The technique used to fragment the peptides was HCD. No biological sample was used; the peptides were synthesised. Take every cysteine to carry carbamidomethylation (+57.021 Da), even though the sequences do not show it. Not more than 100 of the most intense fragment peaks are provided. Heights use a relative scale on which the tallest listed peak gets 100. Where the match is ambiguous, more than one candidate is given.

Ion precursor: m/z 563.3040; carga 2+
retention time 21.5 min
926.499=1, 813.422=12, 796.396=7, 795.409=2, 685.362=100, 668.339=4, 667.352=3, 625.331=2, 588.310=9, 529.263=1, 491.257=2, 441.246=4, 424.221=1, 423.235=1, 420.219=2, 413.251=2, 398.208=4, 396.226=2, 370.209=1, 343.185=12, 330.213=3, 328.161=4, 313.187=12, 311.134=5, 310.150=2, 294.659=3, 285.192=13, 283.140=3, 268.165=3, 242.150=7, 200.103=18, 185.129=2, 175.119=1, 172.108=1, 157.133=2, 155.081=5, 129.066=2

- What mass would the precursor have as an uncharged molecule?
  Using (m/z − 1.00728) × 2, the mass is 1124.593 Da.

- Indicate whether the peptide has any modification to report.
  The answer is no.

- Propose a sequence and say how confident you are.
  AGALQPPASGTR
P(correct): 0.99

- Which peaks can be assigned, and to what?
  175.119 y1; 420.219 y4; 491.257 y5; 588.310 y6; 294.659 y6²⁺; 685.362 y7; 343.185 y7²⁺; 813.422 y8; 926.499 y9; 129.066 b2; 200.103 b3; 313.187 b4; 441.246 b5; 667.352 y7-H2O; 668.339 y7-NH3; 795.409 y8-H2O; 796.396 y8-NH3; 398.208 y8-H2O²⁺; 423.235 b5-H2O; 424.221 b5-NH3; 172.108 a3; 285.192 a4; 413.251 a5; 157.133 int. AL-CO; 185.129 int. AL; 242.150 int. LQ; 370.209 int. GALQ

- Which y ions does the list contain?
  y1, y4, y5, y6, y7, y8 and y9.

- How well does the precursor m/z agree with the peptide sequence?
  Expected m/z 563.3042; deviation -0.3 ppm.

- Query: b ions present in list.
  b2, b3, b4 and b5.